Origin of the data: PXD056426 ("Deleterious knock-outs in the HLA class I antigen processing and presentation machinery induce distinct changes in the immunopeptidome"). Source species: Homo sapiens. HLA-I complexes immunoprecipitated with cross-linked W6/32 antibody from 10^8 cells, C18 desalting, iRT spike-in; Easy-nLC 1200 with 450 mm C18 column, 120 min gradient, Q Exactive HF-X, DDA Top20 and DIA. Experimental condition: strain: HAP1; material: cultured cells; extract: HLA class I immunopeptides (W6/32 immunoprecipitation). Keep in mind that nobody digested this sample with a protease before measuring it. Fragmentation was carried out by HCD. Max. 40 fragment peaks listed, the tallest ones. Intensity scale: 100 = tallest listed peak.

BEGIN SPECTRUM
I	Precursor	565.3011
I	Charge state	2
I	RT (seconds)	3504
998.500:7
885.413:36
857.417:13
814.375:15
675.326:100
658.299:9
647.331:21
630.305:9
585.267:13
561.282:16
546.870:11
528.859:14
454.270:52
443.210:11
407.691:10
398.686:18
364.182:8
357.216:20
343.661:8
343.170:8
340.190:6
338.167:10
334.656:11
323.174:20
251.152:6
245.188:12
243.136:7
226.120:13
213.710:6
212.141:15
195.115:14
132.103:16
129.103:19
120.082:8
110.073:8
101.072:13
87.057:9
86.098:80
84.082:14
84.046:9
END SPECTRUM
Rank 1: RESPDTQALL
Conf.: 80%
Not ruled out: RSESPQEALL (15%)
Fragment matches (first sequence): 84.046 = imm E-H2O, 86.098 = imm L/I, 101.072 = imm Q, 132.103 = y1, 245.188 = y2, 334.656 = b6-H2O^2, 343.661 = b6^2, 398.686 = b7-H2O^2, 407.691 = b7^2, 443.210 = b8^2, 585.267 = b5, 814.375 = b7, 857.417 = a8, 885.413 = b8, 998.500 = b9